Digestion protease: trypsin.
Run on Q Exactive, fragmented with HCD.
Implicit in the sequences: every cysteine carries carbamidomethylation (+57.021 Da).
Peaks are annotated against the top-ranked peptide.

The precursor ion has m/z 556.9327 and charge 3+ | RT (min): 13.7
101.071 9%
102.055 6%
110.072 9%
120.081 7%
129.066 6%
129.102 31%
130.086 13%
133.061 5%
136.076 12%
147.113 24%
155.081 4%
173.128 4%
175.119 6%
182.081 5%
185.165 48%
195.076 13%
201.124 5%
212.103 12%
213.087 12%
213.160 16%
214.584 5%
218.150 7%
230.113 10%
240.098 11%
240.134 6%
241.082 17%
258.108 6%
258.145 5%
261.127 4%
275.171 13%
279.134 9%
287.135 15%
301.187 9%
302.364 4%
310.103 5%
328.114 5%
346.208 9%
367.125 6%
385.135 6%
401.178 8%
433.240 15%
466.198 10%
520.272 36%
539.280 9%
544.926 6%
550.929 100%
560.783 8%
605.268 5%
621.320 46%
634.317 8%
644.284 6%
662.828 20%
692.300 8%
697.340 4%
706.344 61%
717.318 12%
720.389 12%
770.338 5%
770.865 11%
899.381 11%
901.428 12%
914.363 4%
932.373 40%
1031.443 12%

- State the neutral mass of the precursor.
  1667.776 Da. Working: subtract the proton mass 1.00728 from the m/z, then multiply by 3.

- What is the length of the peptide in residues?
  Peptide length = 16 residues.

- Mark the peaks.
  - y1, 147.11
- y2, 218.15
- y3, 275.17
- y4, 346.21
- y5, 433.24
- y6, 520.27
- y7, 621.32
- y8, 720.39
- y11++, 560.78
- y12++, 634.32
- y13++, 662.83
- y14++, 706.34
- y15++, 770.87
- b2, 258.11
- y1-H2O, 129.10
- y1-NH3, 130.09
- y2-NH3, 201.12
- y3-NH3, 258.15
- y14-H2O++, 697.34
- b2-H2O, 240.10
- b2-NH3, 241.08
- b3-NH3, 328.11
- b4-NH3, 385.14
- b8-NH3, 932.37
- b8-H2O++, 466.20
- b9-NH3, 1031.44
- b14-H2O++, 717.32
- a1, 101.07
- a2, 230.11
- p-H2O+++, 550.93
- internal-AG, 129.07
- internal-SAGA, 287.14
- internal-RED, 401.18
- immonium E, 102.06
- immonium F, 120.08

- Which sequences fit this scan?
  {"QESGFREDVTSSAGAK": "confident, 99%"}

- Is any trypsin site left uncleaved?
  1, C-terminal to R6.

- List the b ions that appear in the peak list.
  b2.